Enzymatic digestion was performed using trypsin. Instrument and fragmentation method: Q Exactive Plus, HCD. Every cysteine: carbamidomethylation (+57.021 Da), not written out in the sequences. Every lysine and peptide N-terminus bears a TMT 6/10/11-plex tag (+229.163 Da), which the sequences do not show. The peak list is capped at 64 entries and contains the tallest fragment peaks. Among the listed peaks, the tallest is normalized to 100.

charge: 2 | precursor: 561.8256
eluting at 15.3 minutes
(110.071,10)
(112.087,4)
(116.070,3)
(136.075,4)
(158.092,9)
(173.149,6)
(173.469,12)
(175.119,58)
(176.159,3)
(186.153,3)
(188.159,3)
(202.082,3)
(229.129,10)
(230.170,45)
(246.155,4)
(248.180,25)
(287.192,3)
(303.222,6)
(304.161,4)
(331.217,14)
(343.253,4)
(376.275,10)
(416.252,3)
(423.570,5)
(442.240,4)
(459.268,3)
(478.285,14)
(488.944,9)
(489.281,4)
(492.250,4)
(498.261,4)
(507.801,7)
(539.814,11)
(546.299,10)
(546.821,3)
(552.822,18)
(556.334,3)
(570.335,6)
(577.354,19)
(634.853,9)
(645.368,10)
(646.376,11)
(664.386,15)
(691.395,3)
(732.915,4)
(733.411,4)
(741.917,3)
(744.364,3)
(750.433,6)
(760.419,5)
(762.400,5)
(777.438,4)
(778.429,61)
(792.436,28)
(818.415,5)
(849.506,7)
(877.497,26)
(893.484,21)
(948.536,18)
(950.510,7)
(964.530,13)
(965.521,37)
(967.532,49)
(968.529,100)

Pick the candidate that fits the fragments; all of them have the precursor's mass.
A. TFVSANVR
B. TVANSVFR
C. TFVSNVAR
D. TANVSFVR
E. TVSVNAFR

C, peptide TFVSNVAR. Matches among the b and y ions: 10 for A, 4 for B, 13 for C, 4 for D and 4 for E.

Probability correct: 99%
Peak annotations:
b5: 778.429
y1: 175.119
whole tag: 230.170
y7: 792.436
b6: 877.497
b3: 577.354
prec-H2O(2+): 552.822
b7: 948.536
b4: 664.386
b1: 331.217
b2: 478.285
b4-H2O: 646.376
y6: 645.368
y2-NH3: 229.129
y5: 546.299
y1-NH3: 158.092
a6: 849.506
a1: 303.222
a5: 750.433
b5-H2O: 760.419
y4-NH3: 442.240
imm(R-NH3): 112.087
y2: 246.155
y4: 459.268
internal SN: 202.082